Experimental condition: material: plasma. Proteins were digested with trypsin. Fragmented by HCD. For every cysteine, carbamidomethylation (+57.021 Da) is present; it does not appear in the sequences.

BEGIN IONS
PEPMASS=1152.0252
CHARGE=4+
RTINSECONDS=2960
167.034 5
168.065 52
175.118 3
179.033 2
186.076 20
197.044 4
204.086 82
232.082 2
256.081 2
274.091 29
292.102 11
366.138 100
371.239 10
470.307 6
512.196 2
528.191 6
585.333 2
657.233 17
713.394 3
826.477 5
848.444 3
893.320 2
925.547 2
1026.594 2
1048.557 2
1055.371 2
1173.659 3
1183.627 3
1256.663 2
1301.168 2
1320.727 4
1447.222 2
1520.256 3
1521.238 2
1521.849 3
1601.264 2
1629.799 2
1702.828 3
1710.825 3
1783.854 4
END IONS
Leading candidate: VSNQTLSLFFTVLQDVPVR with an N-glycan of about 2442 Da, composition not settled (prob. 90%)
Fragment matches: 168.07 -> ox HexNAc-2H2O, 175.12 -> y1, 186.08 -> ox HexNAc-H2O, 204.09 -> ox HexNAc, 366.14 -> ox HexHexNAc, 371.24 -> y3, 470.31 -> y4, 512.20 -> ox HexHexNAcFuc, 528.19 -> ox Hex2HexNAc, 585.33 -> y5, 713.39 -> y6, 826.48 -> y7, 925.55 -> y8, 1026.59 -> y9, 1173.66 -> y10, 1183.63 -> Y1^2, 1256.66 -> Y1+Fuc^2, 1320.73 -> y11, 1447.22 -> Y4^2